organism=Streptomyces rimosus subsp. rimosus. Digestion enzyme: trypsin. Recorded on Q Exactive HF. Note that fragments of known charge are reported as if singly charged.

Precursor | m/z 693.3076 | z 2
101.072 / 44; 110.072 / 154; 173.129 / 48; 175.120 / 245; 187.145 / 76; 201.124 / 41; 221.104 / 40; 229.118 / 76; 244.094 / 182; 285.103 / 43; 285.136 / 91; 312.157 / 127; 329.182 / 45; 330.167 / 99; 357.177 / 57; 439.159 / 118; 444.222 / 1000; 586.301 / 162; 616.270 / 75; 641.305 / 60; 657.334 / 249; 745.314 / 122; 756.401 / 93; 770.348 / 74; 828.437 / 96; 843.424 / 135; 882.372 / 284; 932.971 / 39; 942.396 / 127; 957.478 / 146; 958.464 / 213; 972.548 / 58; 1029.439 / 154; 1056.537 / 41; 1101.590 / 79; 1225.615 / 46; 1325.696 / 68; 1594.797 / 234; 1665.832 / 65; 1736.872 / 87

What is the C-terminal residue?
R (arginine).

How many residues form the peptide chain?
13 residues long.

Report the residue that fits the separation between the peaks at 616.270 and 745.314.
Observed difference: 129.044. Matching residue: glutamate (E). Residue mass: 129.043.

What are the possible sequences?
GDALFHEGDPGDR
Estimated probability: 99%

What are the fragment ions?
y1+	175.12
y4+	444.22
y6+	616.27
y7+	745.31
y8+	882.37
y9+	1029.44
b3+	244.09
b4+	357.18
b6+	641.31
b7+	770.35
b9+	942.40
a4+	329.18
int. FH	285.14
int. HEGD	439.16
imm(H)	110.07

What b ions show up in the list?
b3, b4, b6, b7 and b9.

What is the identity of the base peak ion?
The ion y4+ gives the peak at m/z 444.222; it corresponds to the last 4 residues (PGDR), charge 1+.

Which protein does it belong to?
cAMP receptor protein (crp5, A0ABY3Z127), residues 34 to 46.

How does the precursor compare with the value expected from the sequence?
From the calculated m/z, 693.3077, an error of -0.1 ppm follows.